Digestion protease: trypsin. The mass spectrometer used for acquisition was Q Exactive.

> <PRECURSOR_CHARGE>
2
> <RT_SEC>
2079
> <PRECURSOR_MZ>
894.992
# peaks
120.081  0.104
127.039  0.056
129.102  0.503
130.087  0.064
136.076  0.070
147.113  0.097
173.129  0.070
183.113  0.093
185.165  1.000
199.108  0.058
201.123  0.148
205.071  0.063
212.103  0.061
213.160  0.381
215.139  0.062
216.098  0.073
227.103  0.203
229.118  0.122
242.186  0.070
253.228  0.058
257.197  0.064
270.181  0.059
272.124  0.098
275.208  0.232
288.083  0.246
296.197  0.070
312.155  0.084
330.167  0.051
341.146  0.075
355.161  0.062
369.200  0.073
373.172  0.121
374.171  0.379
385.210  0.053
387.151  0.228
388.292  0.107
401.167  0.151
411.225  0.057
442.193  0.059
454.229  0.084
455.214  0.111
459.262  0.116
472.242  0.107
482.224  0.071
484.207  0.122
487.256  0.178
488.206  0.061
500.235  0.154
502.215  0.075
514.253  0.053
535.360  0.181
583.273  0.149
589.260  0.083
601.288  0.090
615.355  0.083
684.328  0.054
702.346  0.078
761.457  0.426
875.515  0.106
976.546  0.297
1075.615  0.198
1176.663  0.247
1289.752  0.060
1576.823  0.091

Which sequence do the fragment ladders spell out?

The precursor has m/z 894.992 and charge 2+, which gives a neutral mass of 1787.969 Da.

Start at 19.018 (water plus a proton) and follow the y series from the C-terminus:
y1 147.113: +128.095 = K
y2 275.208: +128.095 = K
y3 388.292: +113.084 = L/I
y4 535.360: +147.068 = F
y6 761.457: +226.097 = perhaps E + P (order unknown)
y8 976.546: +215.089 = perhaps N + T, or Q + S (order unknown)
y9 1075.615: +99.069 = V
y10 1176.663: +101.048 = T
y11 1289.752: +113.089 = L/I
y(n) 1576.823: +287.071 = a stretch that the mass alone does not identify
Difference between MH+ and the last y ion: 212.15 = perhaps L/I + V (order unknown)

b-ion series, N-terminus onward, starting at 1.007 (a proton):
b2 213.160: +212.153 = perhaps L/I + V (order unknown)
b3 270.181: +57.021 = G
b4 385.210: +115.029 = D
b5 500.235: +115.025 = D

Partial sequence: [212.153]GDDLTV[215.089][226.097]FLKK. Each L may be isoleucine.

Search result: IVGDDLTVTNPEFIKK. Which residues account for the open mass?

IV accounts for the 212.153 gap (calc. 212.152).
TN accounts for the 215.089 gap (calc. 215.091).
PE accounts for the 226.097 gap (calc. 226.095).
Peptide mass: 1787.967 Da (calculated).

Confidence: 99%
Assigned peaks:
y1	147.113
y2	275.208
y3	388.292
y4	535.360
y6	761.457
y8	976.546
y9	1075.615
y10	1176.663
y11	1289.752
y14	1576.823
b2	213.160
b3	270.181
b4	385.210
b5	500.235
y1-H2O	129.102
y1-NH3	130.087
y2-H2O	257.197
b5-H2O	482.224
a2	185.165
a3	242.186
a5	472.242
int(TV-CO)	173.129
int(TV-H2O)	183.113
int(PE-CO)	199.108
int(TV)	201.123
int(NP)	212.103
int(LT)	215.139
int(TN)	216.098
int(PE)	227.103
int(DL)	229.118
int(VGD)	272.124
int(GDD)	288.083
int(DLT-H2O)	312.155
int(DLT)	330.167
int(NPE)	341.146
int(PEF)	374.171
int(VGDD)	387.151
int(GDDL)	401.167
int(TNPE)	442.193
int(PEFI)	487.256
int(PEFIK)	615.355
imm. F	120.081